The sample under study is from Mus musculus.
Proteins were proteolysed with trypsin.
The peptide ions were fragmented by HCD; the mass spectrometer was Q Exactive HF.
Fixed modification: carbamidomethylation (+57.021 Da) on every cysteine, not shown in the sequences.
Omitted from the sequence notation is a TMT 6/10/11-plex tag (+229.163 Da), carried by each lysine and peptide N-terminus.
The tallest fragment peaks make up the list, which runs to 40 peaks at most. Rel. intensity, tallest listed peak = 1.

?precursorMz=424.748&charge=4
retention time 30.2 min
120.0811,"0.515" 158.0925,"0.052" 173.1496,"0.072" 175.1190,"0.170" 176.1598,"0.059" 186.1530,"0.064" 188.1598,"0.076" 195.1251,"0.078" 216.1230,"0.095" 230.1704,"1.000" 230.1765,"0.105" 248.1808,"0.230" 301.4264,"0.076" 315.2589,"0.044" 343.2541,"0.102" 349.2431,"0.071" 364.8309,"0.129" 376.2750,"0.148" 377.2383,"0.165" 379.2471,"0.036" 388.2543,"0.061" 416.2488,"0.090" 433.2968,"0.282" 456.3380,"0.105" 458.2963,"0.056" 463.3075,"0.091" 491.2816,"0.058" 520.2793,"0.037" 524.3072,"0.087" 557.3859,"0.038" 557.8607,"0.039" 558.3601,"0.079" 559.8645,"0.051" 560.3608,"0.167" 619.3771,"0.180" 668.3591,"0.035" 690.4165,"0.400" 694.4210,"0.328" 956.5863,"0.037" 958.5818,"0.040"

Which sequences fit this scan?
FFSGDRGAPKR (0.99)

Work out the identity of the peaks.
| m/z | ion |
|---|---|
| 120.08 | Imm-F |
| 158.09 | y1-NH3 |
| 175.12 | y1 |
| 230.17 | cleaved tag |
| 349.24 | a1 |
| 377.24 | b1 |
| 379.25 | y5²⁺ |
| 524.31 | b2 |
| 668.36 | b4 |

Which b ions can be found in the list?
b1, b2 and b4.

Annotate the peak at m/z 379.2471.
The identity of the m/z 379.2471 peak is y5²⁺: the last 5 residues (GAPKR), charge 2+.